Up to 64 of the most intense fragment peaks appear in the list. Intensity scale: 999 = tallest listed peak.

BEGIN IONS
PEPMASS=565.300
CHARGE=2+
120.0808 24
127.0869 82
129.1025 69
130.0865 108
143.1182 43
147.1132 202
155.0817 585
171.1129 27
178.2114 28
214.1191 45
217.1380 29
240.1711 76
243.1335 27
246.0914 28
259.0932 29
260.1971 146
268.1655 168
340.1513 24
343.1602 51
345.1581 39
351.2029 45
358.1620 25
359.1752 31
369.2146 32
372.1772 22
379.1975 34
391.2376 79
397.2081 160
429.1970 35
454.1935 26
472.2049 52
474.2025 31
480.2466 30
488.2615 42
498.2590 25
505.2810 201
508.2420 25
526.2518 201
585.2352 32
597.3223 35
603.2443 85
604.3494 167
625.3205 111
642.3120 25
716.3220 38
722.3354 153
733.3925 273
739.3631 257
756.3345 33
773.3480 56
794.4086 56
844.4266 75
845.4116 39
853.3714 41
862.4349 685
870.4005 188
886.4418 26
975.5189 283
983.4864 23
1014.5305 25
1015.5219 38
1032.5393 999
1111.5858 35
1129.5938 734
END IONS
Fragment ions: 147.1132: y1 | 260.1971: y2 | 391.2376: y3 | 505.2810: y4 | 604.3494: y5 | 733.3925: y6 | 862.4349: y7 | 975.5189: y8 | 488.2615: y8++ | 1032.5393: y9 | 155.0817: b2 | 268.1655: b3 | 397.2081: b4 | 526.2518: b5 | 625.3205: b6 | 739.3631: b7 | 870.4005: b8 | 983.4864: b9 | 129.1025: y1-H2O | 130.0865: y1-NH3 | 844.4266: y7-H2O | 845.4116: y7-NH3 | 1014.5305: y9-H2O | 1015.5219: y9-NH3 | 379.1975: b4-H2O | 508.2420: b5-H2O | 722.3354: b7-NH3 | 853.3714: b8-NH3 | 127.0869: a2 | 240.1711: a3 | 369.2146: a4 | 498.2590: a5 | 597.3223: a6 | 1129.5938: precursor | 143.1182: int(GI-CO) | 171.1129: int(GI) | 214.1191: int(VN) | 243.1335: int(IE) | 246.0914: int(NM) | 259.0932: int(EE) | 340.1513: int(EEV-H2O) | 343.1602: int(EVN) | 345.1581: int(VNM) | 358.1620: int(EEV) | 359.1752: int(NMI) | 372.1772: int(IEE) | 429.1970: int(GIEE) | 472.2049: int(EEVN) | 474.2025: int(EVNM)
Potential peptides: {"PGIEEVNMIK": "confident"}
Modifications: none; Molecular formula: C49H84N12O16S; Calculated monoisotopic mass: 1128.5849 Da; Bond coverage: 9 of 9; Precursor neutral mass: 1128.585 Da; Order not shown by the fragments: none

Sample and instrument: Organisms in this study: Spodoptera frugiperda and Trichoplusia ni. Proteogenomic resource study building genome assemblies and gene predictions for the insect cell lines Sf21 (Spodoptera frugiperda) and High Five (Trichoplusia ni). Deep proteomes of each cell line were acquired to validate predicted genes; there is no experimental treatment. Sample conditions: strain: High Five; material: cells; extract: tryptic peptides, high pH reversed-phase prefractionated; method: MaxQuant Andromeda peak list, HCD FTMS. The peptides result from digestion with trypsin. Note that fragments of known charge are reported as if singly charged.